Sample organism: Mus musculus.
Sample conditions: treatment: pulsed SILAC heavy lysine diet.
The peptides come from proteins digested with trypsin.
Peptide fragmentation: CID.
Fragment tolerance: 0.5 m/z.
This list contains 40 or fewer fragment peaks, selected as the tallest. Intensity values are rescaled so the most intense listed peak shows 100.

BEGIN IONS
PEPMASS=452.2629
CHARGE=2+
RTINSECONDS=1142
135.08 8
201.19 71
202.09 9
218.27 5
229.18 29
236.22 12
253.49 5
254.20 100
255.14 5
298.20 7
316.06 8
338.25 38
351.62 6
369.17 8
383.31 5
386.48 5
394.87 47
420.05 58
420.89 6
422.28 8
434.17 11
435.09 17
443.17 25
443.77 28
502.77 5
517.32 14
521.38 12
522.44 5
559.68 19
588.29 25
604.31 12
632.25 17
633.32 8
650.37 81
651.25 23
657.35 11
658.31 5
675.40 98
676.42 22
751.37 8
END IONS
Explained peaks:
y(2)	254.20
y(3)	383.31
y(4)	517.32
y(5)	588.29
y(6)	675.40
y(6)++	338.25
y(7)++	394.87
b(2)	229.18
b(3)	316.06
b(5)	521.38
b(6)	650.37
b(7)	751.37
y(1)-H2O	135.08
y(2)-H2O	236.22
y(6)-H2O	657.35
b(3)-H2O	298.20
b(4)-H2O	369.17
b(6)-H2O	632.25
a(2)	201.19
precursor-H2O++	443.17
b(5) iso1	522.44
b(6) iso1	651.25
y(6) iso1	676.42
Putative peptide: DLSAK[+6.0201]ETK[+6.0201] (very strong)
PTMs: a heavy SILAC label on K5 and a heavy SILAC label on K8
Molecular formula: C25[13C]12H66N10O15
Calculated monoisotopic mass: 902.5112 Da
Precursor mass error: +0.1 ppm
Backbone bonds with an ion: 7 of 7
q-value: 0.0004
Protein match: Parvalbumin alpha (Pvalb, P32848)
Protein positions: 77-84
Organism: Mus musculus
Measured neutral mass: 902.511 Da